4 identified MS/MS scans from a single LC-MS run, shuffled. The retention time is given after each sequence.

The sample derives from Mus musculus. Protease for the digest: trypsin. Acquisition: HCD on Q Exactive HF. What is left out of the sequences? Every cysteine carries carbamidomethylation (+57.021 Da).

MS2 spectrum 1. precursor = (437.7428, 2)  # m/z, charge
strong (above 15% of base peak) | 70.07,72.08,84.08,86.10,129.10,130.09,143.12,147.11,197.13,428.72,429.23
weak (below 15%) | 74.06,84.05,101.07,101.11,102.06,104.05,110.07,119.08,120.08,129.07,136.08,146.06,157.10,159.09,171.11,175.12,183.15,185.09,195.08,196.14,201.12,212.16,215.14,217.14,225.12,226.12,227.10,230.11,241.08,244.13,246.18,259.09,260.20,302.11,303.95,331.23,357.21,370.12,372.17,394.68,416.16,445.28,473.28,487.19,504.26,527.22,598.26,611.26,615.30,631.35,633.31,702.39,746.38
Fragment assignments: 147.11 (y1 +K), 260.20 (y2 +I), 331.23 (y3 +A), 445.28 (y4 +N), 631.35 (y5 +W), 746.38 (y6 +D), 244.13 (b2 +KD), 129.10 (y1-H2O), 130.09 (y1-NH3), 226.12 (b2-H2O), 227.10 (b2-NH3), 527.22 (b4-NH3), 598.26 (b5-NH3), 101.11 (a1), 429.23 (prec-NH3^2+), 372.17 (internal WNA), 416.16 (internal DWN), 487.19 (internal DWNA), 84.08 (Imm-K-NH3), 86.10 (Imm-L/I), 159.09 (Imm-W)
Putative IDs:
1) KDWNAIK, 99%
Retention time: 19.0 min

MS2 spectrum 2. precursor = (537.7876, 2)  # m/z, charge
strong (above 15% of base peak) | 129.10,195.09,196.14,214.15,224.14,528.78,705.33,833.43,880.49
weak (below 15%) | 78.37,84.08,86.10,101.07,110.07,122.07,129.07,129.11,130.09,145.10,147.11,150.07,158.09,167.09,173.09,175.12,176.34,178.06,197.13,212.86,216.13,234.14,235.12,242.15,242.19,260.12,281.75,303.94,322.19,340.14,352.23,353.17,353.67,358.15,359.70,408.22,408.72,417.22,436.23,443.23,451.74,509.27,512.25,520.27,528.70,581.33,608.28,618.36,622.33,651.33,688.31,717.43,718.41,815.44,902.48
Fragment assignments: 175.12 (y1 +R), 322.19 (y2 +F), 436.23 (y3 +N), 608.28 (y5 +GD), 705.33 (y6 +P), 353.17 (y6^2+), 833.43 (y7 +K), 417.22 (y7^2+), 242.15 (b2 +QL), 158.09 (y1-NH3), 688.31 (y6-NH3), 224.14 (b2-H2O), 352.23 (b3-H2O), 101.07 (a1), 214.15 (a2), 528.78 (prec-H2O^2+), 242.19 (internal LK), 84.08 (Imm-K-NH3), 86.10 (Imm-L/I), 129.11 (Imm-R)
Putative IDs:
1) QLKPGDNFR, 99%
Retention time: 20.0 min

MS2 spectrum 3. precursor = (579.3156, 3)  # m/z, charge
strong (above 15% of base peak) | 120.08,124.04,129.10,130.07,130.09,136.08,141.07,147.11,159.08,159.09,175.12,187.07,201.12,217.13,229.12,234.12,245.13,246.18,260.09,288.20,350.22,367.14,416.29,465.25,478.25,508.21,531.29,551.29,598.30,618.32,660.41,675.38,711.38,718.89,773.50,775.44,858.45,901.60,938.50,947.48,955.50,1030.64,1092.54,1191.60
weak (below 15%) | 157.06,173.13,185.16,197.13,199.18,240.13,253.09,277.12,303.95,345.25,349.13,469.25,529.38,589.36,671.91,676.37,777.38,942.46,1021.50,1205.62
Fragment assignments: 147.11 (y1 +K), 246.18 (y2 +V), 345.25 (y3 +V), 173.13 (y3^2+), 416.29 (y4 +A), 660.41 (y6 +ML), 773.50 (y7 +L), 901.60 (y8 +K), 1030.64 (y9 +E), 589.36 (y10^2+ +F), 675.38 (y12^2+ +GD), 718.89 (y13^2+ +S), 775.44 (y14^2+ +L), 187.07 (b2 +GE), 129.10 (y1-H2O), 130.09 (y1-NH3), 159.08 (a2), 260.09 (internal SGD), 120.08 (Imm-F)
Putative IDs:
1) GELSGDFEKLMLAVVK, 99%
Retention time: 81.5 min

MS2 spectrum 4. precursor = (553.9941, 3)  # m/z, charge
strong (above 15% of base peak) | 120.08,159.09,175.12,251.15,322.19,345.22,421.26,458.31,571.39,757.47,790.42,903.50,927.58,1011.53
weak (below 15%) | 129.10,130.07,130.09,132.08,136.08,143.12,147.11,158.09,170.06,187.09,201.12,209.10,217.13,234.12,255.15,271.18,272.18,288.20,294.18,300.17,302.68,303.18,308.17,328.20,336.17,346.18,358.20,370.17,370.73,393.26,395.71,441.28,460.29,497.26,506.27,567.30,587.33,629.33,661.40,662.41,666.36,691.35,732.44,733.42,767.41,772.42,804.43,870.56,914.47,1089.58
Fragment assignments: 175.12 (y1 +R), 288.20 (y2 +L), 345.22 (y3 +G), 458.31 (y4 +L), 571.39 (y5 +L), 757.47 (y6 +W), 870.56 (y7 +L), 927.58 (y8 +G), 251.15 (b2 +LH), 322.19 (b3 +A), 421.26 (b4 +V), 790.42 (b8), 395.71 (b8^2+), 903.50 (b9 +L), 1089.58 (b10 +W), 158.09 (y1-NH3), 271.18 (y2-NH3), 328.20 (y3-NH3), 441.28 (y4-NH3), 370.73 (y6-NH3^2+), 587.33 (b6-H2O), 358.20 (b7-H2O^2+), 772.42 (b8-H2O), 393.26 (a4), 209.10 (internal HA), 272.18 (internal LW-CO), 300.17 (internal LW), 308.17 (internal HAV), 370.17 (internal PSQG), 159.09 (Imm-W)
Putative IDs:
1) LHAVPSQGLWLLGLR, 99%
Retention time: 74.8 min